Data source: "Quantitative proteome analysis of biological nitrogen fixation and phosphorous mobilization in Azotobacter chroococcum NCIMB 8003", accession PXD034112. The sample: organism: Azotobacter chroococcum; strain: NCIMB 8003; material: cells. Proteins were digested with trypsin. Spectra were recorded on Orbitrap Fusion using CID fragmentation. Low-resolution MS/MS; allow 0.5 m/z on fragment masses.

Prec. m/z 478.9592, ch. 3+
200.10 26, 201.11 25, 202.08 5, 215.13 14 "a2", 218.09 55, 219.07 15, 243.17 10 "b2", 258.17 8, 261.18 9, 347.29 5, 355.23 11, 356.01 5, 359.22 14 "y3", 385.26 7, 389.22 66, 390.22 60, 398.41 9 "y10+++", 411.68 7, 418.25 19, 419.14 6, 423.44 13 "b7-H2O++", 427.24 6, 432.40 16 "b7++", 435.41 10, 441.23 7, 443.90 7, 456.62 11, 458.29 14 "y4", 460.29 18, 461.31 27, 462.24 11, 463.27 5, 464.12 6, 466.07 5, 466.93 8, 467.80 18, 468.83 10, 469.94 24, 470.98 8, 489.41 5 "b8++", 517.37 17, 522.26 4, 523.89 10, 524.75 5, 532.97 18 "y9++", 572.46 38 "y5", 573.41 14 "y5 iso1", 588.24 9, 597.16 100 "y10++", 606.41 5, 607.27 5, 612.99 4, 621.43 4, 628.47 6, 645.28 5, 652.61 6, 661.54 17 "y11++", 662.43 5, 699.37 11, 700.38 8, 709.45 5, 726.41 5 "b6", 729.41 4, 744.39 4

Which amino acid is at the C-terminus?
Arginine, written R.

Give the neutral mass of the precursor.
(m/z − 1.00728) × 3 = 1433.856 Da.

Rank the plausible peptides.
LEKELLHNVALR
Chance of being right: 0.99
Other contenders: none found

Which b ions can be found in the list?
b2, b6, b7 and b8.